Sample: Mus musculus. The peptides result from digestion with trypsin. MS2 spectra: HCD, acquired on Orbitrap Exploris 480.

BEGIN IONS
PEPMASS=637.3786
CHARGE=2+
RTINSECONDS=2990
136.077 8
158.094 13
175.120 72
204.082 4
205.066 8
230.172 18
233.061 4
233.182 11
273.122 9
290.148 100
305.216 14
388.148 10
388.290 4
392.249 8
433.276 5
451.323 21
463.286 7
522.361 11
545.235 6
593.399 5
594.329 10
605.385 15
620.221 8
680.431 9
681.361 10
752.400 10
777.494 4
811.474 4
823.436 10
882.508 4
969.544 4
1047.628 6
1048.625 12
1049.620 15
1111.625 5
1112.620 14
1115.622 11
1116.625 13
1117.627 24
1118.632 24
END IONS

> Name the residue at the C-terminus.
K, that is, lysine.

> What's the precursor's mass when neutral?
It comes to 1272.743 Da, via (m/z − 1.00728) × 2.

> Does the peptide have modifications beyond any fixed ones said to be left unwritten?
Yes, record a TMTpro tag on the N-terminus and a TMTpro tag on K7.

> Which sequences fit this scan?
(tmtpro)-SMASAAK(tmtpro)
ID confidence: 0.90
Could also be: (tmtpro)-SAMSAAK(tmtpro) (confidence 0.05)
The order of two neighbouring residues is in doubt.

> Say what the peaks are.
whole tag = 305.216 | b1 = 392.249 | y1 = 451.323 | y2 = 522.361 | y3 = 593.399 | b3 = 594.329 | y4 = 680.431 | b4 = 681.361 | b5 = 752.400 | b6 = 823.436 | y6 = 882.508